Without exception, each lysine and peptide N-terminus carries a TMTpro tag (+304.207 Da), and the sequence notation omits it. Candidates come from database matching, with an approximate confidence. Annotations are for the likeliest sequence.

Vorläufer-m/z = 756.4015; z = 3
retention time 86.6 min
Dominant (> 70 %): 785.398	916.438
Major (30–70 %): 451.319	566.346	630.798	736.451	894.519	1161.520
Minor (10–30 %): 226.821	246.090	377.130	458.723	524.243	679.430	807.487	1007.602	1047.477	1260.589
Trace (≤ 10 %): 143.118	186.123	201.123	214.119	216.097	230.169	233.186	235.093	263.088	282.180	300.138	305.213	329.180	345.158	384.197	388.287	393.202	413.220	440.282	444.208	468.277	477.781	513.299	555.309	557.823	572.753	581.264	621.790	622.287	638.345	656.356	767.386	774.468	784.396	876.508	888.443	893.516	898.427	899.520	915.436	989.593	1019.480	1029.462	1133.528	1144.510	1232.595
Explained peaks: 451.319 [y1 +K]; 566.346 [y2 +D]; 679.430 [y3 +L]; 736.451 [y4 +G]; 807.487 [y5 +A]; 894.519 [y6 +S]; 1007.602 [y7 +I]; 468.277 [b1 +Y]; 555.309 [b2 +S]; 656.356 [b3 +T]; 785.398 [b4 +E]; 916.438 [b5 +M]; 1047.477 [b6 +M]; 1161.520 [b7 +N]; 1260.589 [b8 +V]; 876.508 [y6-H2O]; 989.593 [y7-H2O]; 638.345 [b3-H2O]; 767.386 [b4-H2O]; 898.427 [b5-H2O]; 1029.462 [b6-H2O]; 440.282 [a1]; 888.443 [a5]; 1019.480 [a6]; 1133.528 [a7]; 1232.595 [a8]; 186.123 [int NV-CO]; 201.123 [int IS]; 214.119 [int NV]; 216.097 [int SAG]; 235.093 [int MM-CO]; 246.090 [int MN]; 263.088 [int MM]; 329.180 [int ISAG]; 345.158 [int MNV]; 377.130 [int MMN]; 305.213 [tag ion]
Best match: YSTEMMNVISAGLDK
Match probability: 0.99
Formula: C86[13C]14H165N19[15N]4O31S2; Theoretical neutral mass: 2266.1834 Da; Mass error: -0.3 ppm; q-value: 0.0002; Measured neutral mass: 2266.183 Da

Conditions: Digest: trypsin. Which instrument? Orbitrap Fusion Lumos.